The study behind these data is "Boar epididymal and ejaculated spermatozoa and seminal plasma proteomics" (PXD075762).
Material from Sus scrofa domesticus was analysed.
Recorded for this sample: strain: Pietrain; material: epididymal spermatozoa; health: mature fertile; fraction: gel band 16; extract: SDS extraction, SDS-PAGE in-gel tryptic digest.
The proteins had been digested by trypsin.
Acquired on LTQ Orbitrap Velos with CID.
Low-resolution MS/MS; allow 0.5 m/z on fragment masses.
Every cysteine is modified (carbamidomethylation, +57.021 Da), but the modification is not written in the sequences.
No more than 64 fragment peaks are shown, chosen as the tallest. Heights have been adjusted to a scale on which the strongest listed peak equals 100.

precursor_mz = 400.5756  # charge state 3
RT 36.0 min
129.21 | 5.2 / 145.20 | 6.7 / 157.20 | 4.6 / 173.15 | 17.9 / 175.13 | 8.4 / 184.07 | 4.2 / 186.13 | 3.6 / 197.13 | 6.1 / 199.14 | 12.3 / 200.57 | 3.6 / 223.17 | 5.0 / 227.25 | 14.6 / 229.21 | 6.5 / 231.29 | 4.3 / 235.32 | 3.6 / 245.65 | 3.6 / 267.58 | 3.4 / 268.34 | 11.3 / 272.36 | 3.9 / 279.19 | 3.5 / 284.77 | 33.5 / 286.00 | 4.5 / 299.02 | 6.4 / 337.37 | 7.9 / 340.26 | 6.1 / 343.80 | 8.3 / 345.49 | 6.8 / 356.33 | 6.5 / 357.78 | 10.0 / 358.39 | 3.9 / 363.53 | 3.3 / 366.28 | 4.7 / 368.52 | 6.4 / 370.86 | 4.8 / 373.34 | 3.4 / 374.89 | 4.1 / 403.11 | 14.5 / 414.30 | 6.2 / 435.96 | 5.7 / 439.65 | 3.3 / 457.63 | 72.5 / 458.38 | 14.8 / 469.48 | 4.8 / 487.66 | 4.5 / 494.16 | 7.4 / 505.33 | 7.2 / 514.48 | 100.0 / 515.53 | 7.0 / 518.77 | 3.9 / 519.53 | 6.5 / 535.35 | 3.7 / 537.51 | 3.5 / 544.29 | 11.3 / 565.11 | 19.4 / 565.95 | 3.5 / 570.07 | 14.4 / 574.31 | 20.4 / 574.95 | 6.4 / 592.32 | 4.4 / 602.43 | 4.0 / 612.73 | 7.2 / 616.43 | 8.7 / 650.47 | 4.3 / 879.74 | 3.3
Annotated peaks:
| m/z | ion |
|---|---|
| 514.48 | y10++ |
| 457.63 | y9++ or y4 |
| 565.11 | y11++ |
| 173.15 | b2 |
| 268.34 | b3-H2O |
| 357.78 | y7++ |
| 145.20 | a2 |
| 414.30 | y8++ |
| 373.34 | b4 |
Top candidate: ATLSIGSIPGRK - confident, 99%
PTMs: none; Chemical formula: C52H94N16O16; Theoretical neutral mass: 1198.7034 Da; Intensity explained: 40%